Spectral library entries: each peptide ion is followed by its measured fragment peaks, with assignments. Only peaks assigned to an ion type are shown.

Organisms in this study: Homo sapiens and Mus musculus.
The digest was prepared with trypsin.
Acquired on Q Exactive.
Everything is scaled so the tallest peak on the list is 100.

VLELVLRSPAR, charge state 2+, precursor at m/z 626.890
102.055[23] "imm E"
112.087[14] "imm R-NH3"
157.108[11] "y1-H2O"
158.092[11] "y1-NH3"
175.119[100] "y1"
185.165[40] "a2"
213.160[31] "b2"
342.202[22] "b3"
430.239[13] "y4"
455.283[10] "b4"
456.291[37] "y8++"
682.398[20] "y6-NH3"
781.470[16] "y7-NH3"
894.557[10] "y8-NH3"
1023.592[13] "y9-NH3"
1078.670[15] "b10"
Confidence in the match: 99%

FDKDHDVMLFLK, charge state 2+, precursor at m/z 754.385
110.072[13] "imm H"
120.081[41] "imm F"
129.102[100] "y1-H2O"
130.086[29] "y1-NH3"
147.113[60] "y1"
235.107[6] "a2"
242.186[6] "y2-H2O"
244.129[7] "internal DK"
260.197[32] "y2"
407.264[15] "y3"
494.711[9] "b8++"
506.225[12] "b4"
520.351[6] "y4"
551.257[15] "b9++"
559.284[6] "y9++"
623.336[26] "y10++"
624.790[14] "b10++"
651.388[8] "y5"
680.851[12] "y11++"
745.381[13] "p-H2O++"
750.467[7] "y6"
758.310[8] "b6"
857.375[8] "b7"
865.494[12] "y7"
988.419[10] "b8"
1002.547[16] "y8"
1101.504[23] "b9"
1117.573[18] "y9"
1248.574[21] "b10"
1361.653[9] "b11"
Confidence in the match: 99%

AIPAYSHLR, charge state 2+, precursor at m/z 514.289
86.097[100] "imm L/I"
110.072[11] "imm H"
112.087[3] "imm R-NH3"
136.076[16] "imm Y"
157.134[21] "a2"
175.119[19] "y1"
185.129[6] "b2"
373.700[3] "y6++"
422.227[39] "y7++"
505.779[6] "p-NH3++"
512.293[6] "y4"
603.319[3] "b6"
675.356[16] "y5"
746.399[8] "y6"
843.447[17] "y7"
Confidence in the match: 99%

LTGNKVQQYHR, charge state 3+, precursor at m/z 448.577
101.071[11] "imm Q"
110.072[85] "imm H"
175.119[71] "y1"
187.144[41] "a2"
215.139[25] "b2"
312.178[21] "y2"
399.236[15] "internal GNKV"
442.569[12] "p-H2O+++"
442.902[12] "p-NH3+++"
475.239[28] "y3"
479.763[23] "y7++"
556.786[30] "y9-NH3++"
565.296[56] "y9++"
585.302[20] "b10++"
603.294[24] "y4"
607.307[18] "y10-NH3++"
615.821[100] "y10++"
731.359[79] "y5"
830.426[51] "y6"
Confidence in the match: 99%

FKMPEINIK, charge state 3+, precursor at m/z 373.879
84.045[8] "imm E-H2O"
84.081[31] "imm K-NH3"
86.097[75] "imm L/I"
87.056[5] "imm N"
101.108[2] "imm K"
102.055[16] "imm E"
104.053[22] "imm M"
120.081[100] "imm F"
129.102[80] "y1-H2O"
130.086[12] "y1-NH3"
147.113[23] "y1"
199.108[4] "internal PE-CO"
200.139[17] "internal IN-CO"
204.108[2] "b3++"
227.102[10] "internal PE"
228.134[19] "internal IN"
229.100[2] "internal MP"
260.142[4] "internal KM"
260.196[13] "y2"
276.170[18] "b2"
317.156[3] "b5++"
340.186[2] "internal PEI"
341.219[2] "internal INI"
348.207[4] "y6-H2O++"
357.213[18] "y6++"
358.141[5] "internal MPE"
389.201[5] "b3-H2O"
407.210[17] "b3"
454.229[5] "internal PEIN"
486.236[4] "internal KMPE"
486.781[3] "y8++"
487.324[21] "y4"
504.264[3] "b4"
567.317[3] "internal PEINI"
598.355[9] "y5-H2O"
616.367[5] "y5"
633.304[7] "b5"
695.412[3] "y6-H2O"
713.419[17] "y6"
844.458[2] "y7"
Confidence in the match: 99%

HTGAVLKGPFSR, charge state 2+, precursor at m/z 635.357
110.071[100] "imm H"
120.081[7] "imm F"
175.119[55] "y1"
239.113[46] "b2"
341.218[16] "internal GAVL"
367.172[8] "b4"
466.238[14] "b5"
563.296[16] "y5"
566.822[11] "y11++"
626.354[71] "p-H2O++"
691.394[13] "y6"
804.477[12] "y7"
1031.600[34] "y10"
1132.643[18] "y11"
Confidence in the match: 99%